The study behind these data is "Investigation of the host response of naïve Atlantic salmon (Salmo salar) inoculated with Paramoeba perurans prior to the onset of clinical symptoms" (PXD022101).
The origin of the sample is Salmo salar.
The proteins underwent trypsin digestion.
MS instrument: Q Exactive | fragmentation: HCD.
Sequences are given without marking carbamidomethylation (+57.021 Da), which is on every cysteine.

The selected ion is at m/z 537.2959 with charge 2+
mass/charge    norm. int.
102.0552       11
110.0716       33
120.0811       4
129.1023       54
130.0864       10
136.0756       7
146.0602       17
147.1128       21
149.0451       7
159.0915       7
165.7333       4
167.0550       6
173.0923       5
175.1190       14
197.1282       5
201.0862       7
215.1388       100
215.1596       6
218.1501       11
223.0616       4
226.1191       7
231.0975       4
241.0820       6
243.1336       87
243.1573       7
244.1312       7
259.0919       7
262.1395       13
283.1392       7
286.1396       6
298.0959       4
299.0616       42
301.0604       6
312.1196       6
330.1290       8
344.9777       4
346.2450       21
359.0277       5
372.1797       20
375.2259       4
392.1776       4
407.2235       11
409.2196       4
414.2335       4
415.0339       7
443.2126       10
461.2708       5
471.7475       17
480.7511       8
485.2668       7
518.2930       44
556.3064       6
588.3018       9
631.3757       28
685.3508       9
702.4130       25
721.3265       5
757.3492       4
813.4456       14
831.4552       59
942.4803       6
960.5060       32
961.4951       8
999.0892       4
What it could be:
#1 IEEALGDKAK - secure, 99%
Modifications: none; Formula: C46H80N12O17; Precursor error: +0.8 ppm; Bonds covered: 9 of 9; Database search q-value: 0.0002; Measured neutral mass: 1072.577 Da; Order taken from the database: none
Explained peaks:
* 147.11 = y1
* 218.15 = y2
* 346.25 = y3
* 461.27 = y4
* 518.29 = y5
* 631.38 = y6
* 702.41 = y7
* 831.46 = y8
* 960.51 = y9
* 480.75 = y9^2+
* 243.13 = b2
* 372.18 = b3
* 443.21 = b4
* 129.10 = y1-H2O
* 130.09 = y1-NH3
* 813.45 = y8-H2O
* 407.22 = y8-H2O^2+
* 942.48 = y9-H2O
* 471.75 = y9-H2O^2+
* 215.14 = a2
* 173.09 = EA-CO internal
* 201.09 = EA internal
* 231.10 = EE-CO internal
* 241.08 = EE-H2O internal
* 244.13 = DK internal
* 259.09 = EE internal
* 286.14 = LGD internal
* 312.12 = EEA-H2O internal
* 330.13 = EEA internal
* 414.23 = LGDK internal
* 102.06 = E immonium